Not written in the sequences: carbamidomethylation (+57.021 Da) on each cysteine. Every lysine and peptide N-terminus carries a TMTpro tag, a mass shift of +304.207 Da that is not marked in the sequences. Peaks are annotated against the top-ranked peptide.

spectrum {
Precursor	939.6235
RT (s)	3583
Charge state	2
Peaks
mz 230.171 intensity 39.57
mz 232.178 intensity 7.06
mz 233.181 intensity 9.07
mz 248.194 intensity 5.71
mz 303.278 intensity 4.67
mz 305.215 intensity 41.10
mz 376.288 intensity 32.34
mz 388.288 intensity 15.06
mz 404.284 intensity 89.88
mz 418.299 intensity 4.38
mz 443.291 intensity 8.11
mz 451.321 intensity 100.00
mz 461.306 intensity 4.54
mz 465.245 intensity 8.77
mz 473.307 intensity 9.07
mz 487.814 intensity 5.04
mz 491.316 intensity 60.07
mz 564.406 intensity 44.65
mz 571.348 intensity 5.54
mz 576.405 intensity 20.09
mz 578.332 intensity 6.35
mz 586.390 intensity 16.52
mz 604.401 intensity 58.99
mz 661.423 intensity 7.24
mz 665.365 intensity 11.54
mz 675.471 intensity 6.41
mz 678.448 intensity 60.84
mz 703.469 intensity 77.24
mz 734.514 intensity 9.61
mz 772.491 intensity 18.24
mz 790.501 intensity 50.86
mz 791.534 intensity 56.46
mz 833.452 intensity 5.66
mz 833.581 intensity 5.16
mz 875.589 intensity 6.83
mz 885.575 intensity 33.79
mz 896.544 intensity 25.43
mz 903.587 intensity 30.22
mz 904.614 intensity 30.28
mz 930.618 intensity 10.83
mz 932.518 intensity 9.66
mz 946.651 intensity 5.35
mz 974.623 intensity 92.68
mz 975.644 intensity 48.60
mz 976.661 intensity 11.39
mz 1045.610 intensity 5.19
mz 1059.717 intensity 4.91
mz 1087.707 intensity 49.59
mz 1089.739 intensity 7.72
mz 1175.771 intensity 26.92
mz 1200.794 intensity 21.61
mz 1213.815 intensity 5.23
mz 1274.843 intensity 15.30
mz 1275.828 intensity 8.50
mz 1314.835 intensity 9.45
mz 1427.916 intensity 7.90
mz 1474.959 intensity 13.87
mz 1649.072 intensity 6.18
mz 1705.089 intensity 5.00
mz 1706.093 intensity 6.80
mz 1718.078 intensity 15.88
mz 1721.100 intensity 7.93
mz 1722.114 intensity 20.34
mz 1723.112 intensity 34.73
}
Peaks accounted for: 451.32 = y1 +K; 564.41 = y2 +L; 678.45 = y3 +N; 791.53 = y4 +L; 904.61 = y5 +I; 1175.77 = y8 +SLA; 1274.84 = y9 +V; 1474.96 = y11 +SI; 404.28 = b1 +V; 491.32 = b2 +S; 604.40 = b3 +I; 703.47 = b4 +V; 790.50 = b5 +S; 903.59 = b6 +L; 974.62 = b7 +A; 1087.71 = b8 +I; 1200.79 = b9 +L; 1314.84 = b10 +N; 1427.92 = b11 +L; 661.42 = y3-NH3; 473.31 = b2-H2O; 586.39 = b3-H2O; 772.49 = b5-H2O; 885.58 = b6-H2O; 376.29 = a1; 576.41 = a3; 675.47 = a4; 875.59 = a6; 1059.72 = a8; 930.62 = p-H2O^2; 305.22 = tag ion
Best hit: VSIVSLAILNLK
Confidence in the match: almost certain
Chemical formula: C75[13C]14H158N16[15N]4O22; Bonds covered: 11 of 11; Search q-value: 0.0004; Source protein: Peroxisomal acyl-coenzyme A oxidase 3 (ACOX3, O15254); Protein's organism: Homo sapiens; Stretches of unproven order: none

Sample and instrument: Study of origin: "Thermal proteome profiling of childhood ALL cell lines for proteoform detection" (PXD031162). Organism of origin: Homo sapiens. Conditions of this sample: material: cells; health: childhood B cell precursor acute lymphoblastic leukemia; extract: soluble protein after heat treatment; fraction: 56. Proteins were proteolysed with trypsin. MS2 spectra: HCD, acquired on Q Exactive HF.